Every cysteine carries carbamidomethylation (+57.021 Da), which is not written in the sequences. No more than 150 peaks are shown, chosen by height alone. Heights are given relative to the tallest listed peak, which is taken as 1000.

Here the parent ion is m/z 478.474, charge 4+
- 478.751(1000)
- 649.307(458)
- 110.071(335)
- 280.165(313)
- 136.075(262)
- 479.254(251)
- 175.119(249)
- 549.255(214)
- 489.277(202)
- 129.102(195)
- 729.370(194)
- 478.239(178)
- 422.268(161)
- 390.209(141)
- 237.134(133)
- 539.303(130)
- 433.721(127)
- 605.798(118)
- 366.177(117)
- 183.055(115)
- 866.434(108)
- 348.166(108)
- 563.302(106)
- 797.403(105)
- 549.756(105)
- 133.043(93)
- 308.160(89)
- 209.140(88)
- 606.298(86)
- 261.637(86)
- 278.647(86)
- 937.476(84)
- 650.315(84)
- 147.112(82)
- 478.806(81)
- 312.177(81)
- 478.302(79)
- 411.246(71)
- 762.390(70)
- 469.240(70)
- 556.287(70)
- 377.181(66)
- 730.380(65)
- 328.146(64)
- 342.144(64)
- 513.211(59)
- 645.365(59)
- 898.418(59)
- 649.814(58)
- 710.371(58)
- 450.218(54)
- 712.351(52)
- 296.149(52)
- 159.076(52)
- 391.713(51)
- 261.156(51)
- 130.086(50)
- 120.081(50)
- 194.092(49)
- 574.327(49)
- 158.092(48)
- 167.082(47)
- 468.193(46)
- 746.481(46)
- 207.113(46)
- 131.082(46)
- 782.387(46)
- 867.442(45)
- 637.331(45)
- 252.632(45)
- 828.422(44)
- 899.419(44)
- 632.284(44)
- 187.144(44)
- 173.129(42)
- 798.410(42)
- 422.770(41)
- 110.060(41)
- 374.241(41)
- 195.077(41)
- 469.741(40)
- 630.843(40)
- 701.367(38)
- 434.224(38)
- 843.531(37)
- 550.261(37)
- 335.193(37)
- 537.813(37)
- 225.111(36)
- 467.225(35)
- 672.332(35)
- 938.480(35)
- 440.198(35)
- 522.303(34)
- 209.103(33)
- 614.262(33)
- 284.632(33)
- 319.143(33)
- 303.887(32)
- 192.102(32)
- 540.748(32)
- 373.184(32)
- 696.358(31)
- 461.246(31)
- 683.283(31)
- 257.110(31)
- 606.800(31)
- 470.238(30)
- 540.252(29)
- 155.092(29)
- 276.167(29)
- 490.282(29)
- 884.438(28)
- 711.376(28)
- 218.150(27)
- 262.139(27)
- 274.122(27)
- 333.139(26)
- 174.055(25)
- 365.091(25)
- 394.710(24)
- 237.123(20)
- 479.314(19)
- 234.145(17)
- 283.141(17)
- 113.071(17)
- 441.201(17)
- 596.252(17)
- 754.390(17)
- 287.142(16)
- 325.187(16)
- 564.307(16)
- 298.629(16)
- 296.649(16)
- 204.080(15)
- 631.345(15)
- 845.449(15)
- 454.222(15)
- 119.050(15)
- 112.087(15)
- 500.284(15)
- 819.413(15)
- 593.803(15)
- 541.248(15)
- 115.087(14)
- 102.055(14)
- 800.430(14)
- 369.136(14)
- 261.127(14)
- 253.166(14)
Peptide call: HVEM[Oxidation]TSLCAHW[Trp->Kynurenin]QVHR - good
Modified residues: oxidation on M4 and oxidation to kynurenine on W11; Chemical formula: C80H123N27O24S2; Monoisotopic mass: 1909.8676 Da; Intensity explained: 37%; Backbone bonds with an ion: 13 of 14; Protein: Collagen alpha-1(XIV) chain (COL14A1, Q05707); Residues: 929-943; Measured neutral mass: 1909.867 Da
Fragment assignments:
102.055	Imm-E
110.071	Imm-H
112.087	Imm-R-NH3
133.043	Imm-C(cam)
158.092	y1-NH3+
175.119	y1+
209.103	int(AH)
209.140	a2+
237.134	b2+
257.110	b4++
274.122	int(LC)
298.629	b5-H2O++
312.177	y2+
342.144	b6-H2O++
348.166	b3-H2O+
366.177	b3+
369.136	int(CAH)
411.246	y3+
433.721	y6++
434.224	y6++ isotope
469.240	y7++
469.741	y7++ isotope
470.238	y7++ 2nd isotope
513.211	b4+
539.303	y4+
549.255	y8++
549.756	y8++ isotope
550.261	b5-CH4SO+
596.252	b5-H2O+
605.798	y9++
606.298	y9++ isotope
606.800	y9++ 2nd isotope
614.262	b5+
649.307	y10++
649.814	y10++ isotope
650.315	y10++ 2nd isotope
683.283	b6-H2O+
712.351	y5-NH3+
729.370	y5+
730.380	y5+ isotope
866.434	y6+
867.442	y6+ isotope
937.476	y7+
938.480	y7+ isotope

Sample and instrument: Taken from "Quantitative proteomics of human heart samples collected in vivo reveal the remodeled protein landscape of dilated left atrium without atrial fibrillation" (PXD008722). This one is from Homo sapiens. Conditions of this sample: material: right atrium biopsy; clinical group: mitral valve regurgitation; fraction: 3. Digestion enzyme: trypsin. Setup: Q Exactive, HCD.